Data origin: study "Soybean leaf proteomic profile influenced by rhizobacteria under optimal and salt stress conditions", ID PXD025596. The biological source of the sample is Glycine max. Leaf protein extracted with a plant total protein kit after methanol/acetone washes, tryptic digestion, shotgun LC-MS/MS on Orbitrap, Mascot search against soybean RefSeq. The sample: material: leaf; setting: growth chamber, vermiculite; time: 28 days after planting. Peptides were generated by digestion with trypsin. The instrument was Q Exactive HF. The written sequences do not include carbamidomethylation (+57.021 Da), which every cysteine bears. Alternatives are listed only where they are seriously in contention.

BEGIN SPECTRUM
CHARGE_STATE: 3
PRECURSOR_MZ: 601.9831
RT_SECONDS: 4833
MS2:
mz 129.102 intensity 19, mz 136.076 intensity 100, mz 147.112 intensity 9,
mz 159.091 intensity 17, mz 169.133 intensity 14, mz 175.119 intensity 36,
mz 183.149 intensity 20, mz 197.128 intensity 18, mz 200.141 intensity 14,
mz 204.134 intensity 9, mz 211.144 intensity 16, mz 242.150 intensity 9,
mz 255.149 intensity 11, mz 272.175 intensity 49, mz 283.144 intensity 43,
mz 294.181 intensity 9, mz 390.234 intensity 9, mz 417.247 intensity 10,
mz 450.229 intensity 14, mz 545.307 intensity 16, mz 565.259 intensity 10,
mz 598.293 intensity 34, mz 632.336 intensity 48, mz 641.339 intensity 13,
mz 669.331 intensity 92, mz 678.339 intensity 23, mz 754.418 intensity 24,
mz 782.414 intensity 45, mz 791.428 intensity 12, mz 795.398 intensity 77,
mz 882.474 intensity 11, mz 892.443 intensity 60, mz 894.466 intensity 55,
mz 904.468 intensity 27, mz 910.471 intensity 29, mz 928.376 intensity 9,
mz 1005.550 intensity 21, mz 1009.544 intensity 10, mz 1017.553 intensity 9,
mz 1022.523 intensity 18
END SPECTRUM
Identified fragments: 136.076 [Y immonium] | 175.119 [y1] | 242.150 [int IQ] | 417.247 [y3] | 545.307 [y4] | 598.293 [b5] | 632.336 [y5] | 641.339 [a6] | 669.331 [b6] | 754.418 [a7] | 782.414 [b7] | 795.398 [y6] | 882.474 [a8] | 894.466 [y7] | 910.471 [b8] | 1009.544 [b9] | 1022.523 [y8]
Ranking:
1. RPQSEAIQVYSQIER (0.99)
Calculated monoisotopic mass: 1802.9275 Da
Intensity explained: 59%
Backbone bonds with an ion: 9 of 14
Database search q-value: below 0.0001
Protein: Uncharacterized protein (LOC100820080, I1KWX4)
Taxon: Glycine max
Probable second peptide in the scan: VPITIIDTSSR/2 at m/z 601.34, with 197.128 [b2] | 450.229 [y4] | 565.259 [y5] | 678.339 [y6] | 791.428 [y7] | 1005.550 [y9]